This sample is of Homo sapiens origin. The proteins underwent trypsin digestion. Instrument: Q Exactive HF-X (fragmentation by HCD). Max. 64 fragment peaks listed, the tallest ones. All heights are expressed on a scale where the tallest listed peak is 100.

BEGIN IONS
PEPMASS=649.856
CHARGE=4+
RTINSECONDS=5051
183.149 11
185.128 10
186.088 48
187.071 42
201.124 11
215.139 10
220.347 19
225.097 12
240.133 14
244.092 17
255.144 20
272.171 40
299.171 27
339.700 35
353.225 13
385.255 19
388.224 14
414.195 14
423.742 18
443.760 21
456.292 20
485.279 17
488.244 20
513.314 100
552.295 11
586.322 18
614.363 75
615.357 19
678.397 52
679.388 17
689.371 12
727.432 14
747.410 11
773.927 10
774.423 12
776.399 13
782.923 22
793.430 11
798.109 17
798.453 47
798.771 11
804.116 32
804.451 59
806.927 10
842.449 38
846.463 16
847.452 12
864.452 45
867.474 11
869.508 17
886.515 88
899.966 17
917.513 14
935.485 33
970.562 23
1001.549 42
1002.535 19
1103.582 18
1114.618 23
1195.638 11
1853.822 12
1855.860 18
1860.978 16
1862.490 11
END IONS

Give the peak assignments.
y2 (272.171), y3 (385.255), y4 (456.292), y5 (513.314), y6 (614.363), y7 (727.432), y9 (869.508), y10 (970.562), y14++ (747.410), y15++ (782.923), y23+++ (804.116), y24+++ (842.449), b2 (187.071), b8 (864.452), b11 (1103.582), b11++ (552.295), b17++ (899.966), b18++ (935.485), y2-NH3 (255.144), y6-NH3++ (299.171), y15-H2O++ (773.927), y15-NH3++ (774.423), int. AL (185.128), int. LS (201.124), int. LT (215.139), int. SH (225.097), int. PAA (240.133), y23+++ M+1 (804.451)

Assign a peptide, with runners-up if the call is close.
1) ADPVRPIDPAAWLSHTAALTGALPR - almost certain

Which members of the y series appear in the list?
y2, y3, y4, y5, y6, y7, y9, y10, y14, y15, y23 and y24.

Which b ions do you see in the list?
b2, b8, b11, b17 and b18.

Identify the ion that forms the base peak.
m/z: 513.314 | Ion: y5 | Description: the last 5 residues (GALPR), charge 1+